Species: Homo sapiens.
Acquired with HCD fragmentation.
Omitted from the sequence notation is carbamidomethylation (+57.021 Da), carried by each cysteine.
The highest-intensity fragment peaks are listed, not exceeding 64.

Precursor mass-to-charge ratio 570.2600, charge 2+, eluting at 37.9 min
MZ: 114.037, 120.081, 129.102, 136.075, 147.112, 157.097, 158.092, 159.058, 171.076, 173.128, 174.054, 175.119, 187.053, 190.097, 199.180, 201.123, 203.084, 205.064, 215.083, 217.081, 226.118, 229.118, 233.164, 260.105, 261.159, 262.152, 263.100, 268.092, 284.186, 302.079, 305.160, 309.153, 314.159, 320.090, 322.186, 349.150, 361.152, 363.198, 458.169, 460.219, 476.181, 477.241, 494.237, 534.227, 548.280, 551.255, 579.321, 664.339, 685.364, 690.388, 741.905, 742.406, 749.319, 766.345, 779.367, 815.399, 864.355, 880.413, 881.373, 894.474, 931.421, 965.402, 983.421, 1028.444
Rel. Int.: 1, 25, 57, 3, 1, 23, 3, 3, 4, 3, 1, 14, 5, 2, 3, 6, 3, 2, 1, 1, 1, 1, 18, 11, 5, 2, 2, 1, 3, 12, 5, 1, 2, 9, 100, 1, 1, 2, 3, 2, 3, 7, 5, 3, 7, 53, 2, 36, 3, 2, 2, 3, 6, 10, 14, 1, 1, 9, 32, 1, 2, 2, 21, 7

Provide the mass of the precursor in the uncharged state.
Mass (neutral) 1138.505 Da, computed as (m/z − 1.00728) × 2.

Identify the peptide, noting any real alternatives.
VCTDIGGDFR [confident, 99%]

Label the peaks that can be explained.
Imm-F 120.081, y1-NH3 158.092, y1 175.119, internal DI-CO 201.123, internal TD 217.081, internal DI 229.118, b2 260.105, internal DF 263.100, y2-NH3 305.160, y2 322.186, b3 361.152, b4-H2O 458.169, b4 476.181, y4 494.237, y5-NH3 534.227, y5 551.255, y6 664.339, y7 779.367, y8 880.413, b9 965.402

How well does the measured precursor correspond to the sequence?
The m/z calculates to 570.2611, so the error is -2.0 ppm.

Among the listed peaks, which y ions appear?
y1, y2, y4, y5, y6, y7 and y8.

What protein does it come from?
Protein delta homolog 1 (DLK1, P80370), residues 184 to 193.

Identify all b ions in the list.
b2, b3, b4 and b9.